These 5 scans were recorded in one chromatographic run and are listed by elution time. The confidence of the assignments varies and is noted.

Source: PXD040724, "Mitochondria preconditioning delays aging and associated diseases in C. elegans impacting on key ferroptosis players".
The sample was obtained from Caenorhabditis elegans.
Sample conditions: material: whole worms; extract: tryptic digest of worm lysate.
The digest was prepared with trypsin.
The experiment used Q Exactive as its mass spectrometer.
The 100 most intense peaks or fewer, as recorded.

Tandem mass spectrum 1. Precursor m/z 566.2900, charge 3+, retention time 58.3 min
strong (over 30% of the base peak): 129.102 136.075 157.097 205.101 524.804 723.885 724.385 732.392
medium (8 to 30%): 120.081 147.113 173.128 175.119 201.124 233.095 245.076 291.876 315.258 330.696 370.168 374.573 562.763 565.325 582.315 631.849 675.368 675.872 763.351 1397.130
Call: unidentified

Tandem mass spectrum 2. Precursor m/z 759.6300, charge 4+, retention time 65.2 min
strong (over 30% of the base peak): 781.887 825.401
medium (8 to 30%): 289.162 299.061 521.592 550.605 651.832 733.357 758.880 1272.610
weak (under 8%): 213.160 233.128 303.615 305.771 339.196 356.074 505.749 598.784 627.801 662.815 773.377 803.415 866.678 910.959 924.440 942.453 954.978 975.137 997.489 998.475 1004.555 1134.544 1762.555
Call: unassigned

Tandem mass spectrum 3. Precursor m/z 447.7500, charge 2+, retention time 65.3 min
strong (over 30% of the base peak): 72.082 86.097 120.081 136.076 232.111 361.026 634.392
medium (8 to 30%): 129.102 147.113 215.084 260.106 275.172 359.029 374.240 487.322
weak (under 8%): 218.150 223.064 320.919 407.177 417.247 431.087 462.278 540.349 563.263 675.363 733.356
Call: no peptide assigned

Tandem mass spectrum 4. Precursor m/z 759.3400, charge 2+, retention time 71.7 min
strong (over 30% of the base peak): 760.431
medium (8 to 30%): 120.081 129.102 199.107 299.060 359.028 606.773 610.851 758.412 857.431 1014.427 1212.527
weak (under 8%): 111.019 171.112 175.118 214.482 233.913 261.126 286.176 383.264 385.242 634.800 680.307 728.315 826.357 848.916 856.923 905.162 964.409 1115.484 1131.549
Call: no peptide assigned

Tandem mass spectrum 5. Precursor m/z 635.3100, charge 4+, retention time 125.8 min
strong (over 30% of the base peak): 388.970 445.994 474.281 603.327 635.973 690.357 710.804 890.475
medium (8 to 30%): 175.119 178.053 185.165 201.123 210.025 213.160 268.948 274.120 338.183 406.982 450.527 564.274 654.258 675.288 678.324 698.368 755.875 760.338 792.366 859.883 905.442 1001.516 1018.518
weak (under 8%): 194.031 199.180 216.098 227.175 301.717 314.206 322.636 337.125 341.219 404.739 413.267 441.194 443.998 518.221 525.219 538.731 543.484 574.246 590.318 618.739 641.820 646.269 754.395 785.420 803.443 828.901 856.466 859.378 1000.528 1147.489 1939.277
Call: not identified